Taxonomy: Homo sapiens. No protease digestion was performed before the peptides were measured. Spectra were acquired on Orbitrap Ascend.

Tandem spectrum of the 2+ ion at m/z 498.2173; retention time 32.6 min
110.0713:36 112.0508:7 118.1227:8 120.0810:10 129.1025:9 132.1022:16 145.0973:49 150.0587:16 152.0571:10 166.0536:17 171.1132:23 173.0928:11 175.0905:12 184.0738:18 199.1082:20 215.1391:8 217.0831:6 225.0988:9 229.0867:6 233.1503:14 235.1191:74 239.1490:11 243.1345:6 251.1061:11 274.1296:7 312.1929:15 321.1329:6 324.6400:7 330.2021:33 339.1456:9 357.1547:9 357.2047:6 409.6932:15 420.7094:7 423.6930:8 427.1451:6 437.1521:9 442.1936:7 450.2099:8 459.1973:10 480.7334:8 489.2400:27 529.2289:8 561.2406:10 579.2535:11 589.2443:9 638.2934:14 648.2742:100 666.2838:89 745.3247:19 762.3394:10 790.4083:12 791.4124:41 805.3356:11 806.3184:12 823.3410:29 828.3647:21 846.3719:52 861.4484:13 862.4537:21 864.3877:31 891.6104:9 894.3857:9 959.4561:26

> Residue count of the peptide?
The peptide is 9 residues long.

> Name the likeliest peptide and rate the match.
TAFSHSNTM, probability 0.99

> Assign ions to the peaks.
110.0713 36 imm(H)
112.0508 7 unknown
118.1227 8 unknown
120.0810 10 imm(F)
129.1025 9 unknown
132.1022 16 unknown
145.0973 49 a2
150.0587 16 y1
152.0571 10 unknown
166.0536 17 unknown
171.1132 23 unknown
173.0928 11 b2
175.0905 12 unknown
184.0738 18 unknown
199.1082 20 unknown
215.1391 8 unknown
217.0831 6 unknown
225.0988 9 unknown
229.0867 6 unknown
233.1503 14 unknown
235.1191 74 unknown
239.1490 11 unknown
243.1345 6 unknown
251.1061 11 y2
274.1296 7 unknown
312.1929 15 unknown
321.1329 6 unknown
324.6400 7 unknown
330.2021 33 unknown
339.1456 9 unknown
357.1547 9 unknown
357.2047 6 unknown
409.6932 15 unknown
420.7094 7 unknown
423.6930 8 b8(2+)
427.1451 6 unknown
437.1521 9 unknown
442.1936 7 unknown
450.2099 8 unknown
459.1973 10 int(FSHS)
480.7334 8 unknown
489.2400 27 unknown
529.2289 8 unknown
561.2406 10 unknown
579.2535 11 unknown
589.2443 9 y5
638.2934 14 unknown
648.2742 100 unknown
666.2838 89 unknown
745.3247 19 b7
762.3394 10 unknown
790.4083 12 unknown
791.4124 41 unknown
805.3356 11 y7-H2O
806.3184 12 y7-NH3
823.3410 29 y7
828.3647 21 b8-H2O
846.3719 52 b8
861.4484 13 unknown
862.4537 21 unknown
864.3877 31 unknown
891.6104 9 unknown
894.3857 9 y8
959.4561 26 unknown
Likely also present: HPSQESPTL (2+), giving y1 at 132.1022 | y2 at 233.1503 | b2 at 235.1191 | y3 at 330.2021 | b4 at 450.2099 | b5 at 579.2535 | b6 at 666.2838 | b8 at 864.3877